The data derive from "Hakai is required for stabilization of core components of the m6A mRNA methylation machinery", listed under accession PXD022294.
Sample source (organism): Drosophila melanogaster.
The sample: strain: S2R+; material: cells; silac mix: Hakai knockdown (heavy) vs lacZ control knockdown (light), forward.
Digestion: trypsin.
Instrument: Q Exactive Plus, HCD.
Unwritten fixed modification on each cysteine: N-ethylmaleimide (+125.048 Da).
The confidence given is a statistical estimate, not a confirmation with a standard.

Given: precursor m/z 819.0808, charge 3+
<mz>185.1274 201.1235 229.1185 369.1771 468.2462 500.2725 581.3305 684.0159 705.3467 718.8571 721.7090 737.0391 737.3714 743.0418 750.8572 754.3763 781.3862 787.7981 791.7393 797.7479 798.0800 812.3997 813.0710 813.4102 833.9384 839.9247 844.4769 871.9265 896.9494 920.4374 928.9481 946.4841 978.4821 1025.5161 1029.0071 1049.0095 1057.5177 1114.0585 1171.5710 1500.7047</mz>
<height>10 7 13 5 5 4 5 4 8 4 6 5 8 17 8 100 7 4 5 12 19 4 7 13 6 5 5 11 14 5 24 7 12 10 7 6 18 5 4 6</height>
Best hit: IDIGTVNGGKPAFTGM(+15.99)SKEELM(+15.99)K
Probability: 90%
Other possibilities: none
Modified residues: oxidation on M16 and oxidation on M22; Calculated monoisotopic mass: 2454.2134 Da; Mass error: +2.9 ppm; Matched intensity: 60%; Cleavages seen: 8 of 22; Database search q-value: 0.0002; Organism: Drosophila melanogaster; Order not fixed by the main ion series: G8-K10, P11-K23
Assigned peaks:
201.1235	a2
229.1185	b2
500.2725	b5
581.3305	b6-H2O
705.3467	y20^3
718.8571	y13-CH4SO^2
743.0418	y21^3
750.8572	y13^2
781.3862	y22^3
797.7479	prec-CH4SO^3
798.0800	prec-CH4SO^3 iso1
813.0710	prec-H2O^3
813.4102	prec-NH3^3
839.9247	y16-CH4SO^2
871.9265	y16^2
896.9494	y17-CH4SO^2
920.4374	y17-NH3^2
928.9481	y17^2
946.4841	y18-CH4SO^2
978.4821	y18^2
1025.5161	y20-CH4SO^2
1029.0071	y19^2
1049.0095	y20-NH3^2
1057.5177	y20^2
1114.0585	y21^2
1171.5710	y22^2
1500.7047	y13